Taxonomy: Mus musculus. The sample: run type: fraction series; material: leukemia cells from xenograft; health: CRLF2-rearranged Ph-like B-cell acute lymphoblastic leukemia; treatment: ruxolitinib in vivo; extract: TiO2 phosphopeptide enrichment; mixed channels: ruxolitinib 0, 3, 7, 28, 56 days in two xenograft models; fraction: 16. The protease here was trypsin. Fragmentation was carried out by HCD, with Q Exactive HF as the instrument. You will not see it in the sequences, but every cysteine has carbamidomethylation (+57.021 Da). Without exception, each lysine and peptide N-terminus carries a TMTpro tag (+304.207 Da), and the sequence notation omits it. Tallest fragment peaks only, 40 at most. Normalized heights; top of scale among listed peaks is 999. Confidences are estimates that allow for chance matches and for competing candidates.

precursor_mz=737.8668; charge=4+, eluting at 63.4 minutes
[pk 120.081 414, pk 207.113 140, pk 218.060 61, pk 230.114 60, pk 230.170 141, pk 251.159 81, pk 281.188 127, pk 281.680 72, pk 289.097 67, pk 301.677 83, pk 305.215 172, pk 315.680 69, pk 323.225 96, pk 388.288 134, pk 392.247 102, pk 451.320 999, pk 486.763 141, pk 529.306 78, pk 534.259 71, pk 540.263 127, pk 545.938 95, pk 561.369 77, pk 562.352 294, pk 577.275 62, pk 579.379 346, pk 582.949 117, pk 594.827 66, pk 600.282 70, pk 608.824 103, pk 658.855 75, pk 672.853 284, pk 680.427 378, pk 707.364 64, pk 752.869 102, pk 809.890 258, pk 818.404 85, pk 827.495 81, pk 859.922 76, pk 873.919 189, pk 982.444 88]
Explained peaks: 451.320: y1 +K | 579.379: y2 +Q | 680.427: y3 +T | 827.495: y4 +F | 392.247: b1 +S | 529.306: b2 +H | 315.680: b3^2+ +T | 486.763: b6^2+ +GER | 608.824: b8^2+ +PF | 672.853: b9^2+ +Q | 752.869: b10^2+ +C | 809.890: b11^2+ +N | 540.263: b11^3+ | 873.919: b12^2+ +Q | 582.949: b12^3+ | 982.444: b14^2+ +CG | 561.369: y2-H2O | 562.352: y2-NH3 | 281.680: y2-NH3^2+ | 218.060: int. CG | 230.114: int. TQ | 289.097: int. QC | 120.081: imm F | 305.215: cleaved tag
Peptide call: SHTGERPFQCNQCGASFTQK [near certain]
PTMs: only the fixed ones; Molecular formula: C112[13C]14H196N34[15N]4O39S2; Mass error: +2.3 ppm; Matched intensity: 76%; Bonds covered: 14 of 19; Precursor neutral mass: 2947.438 Da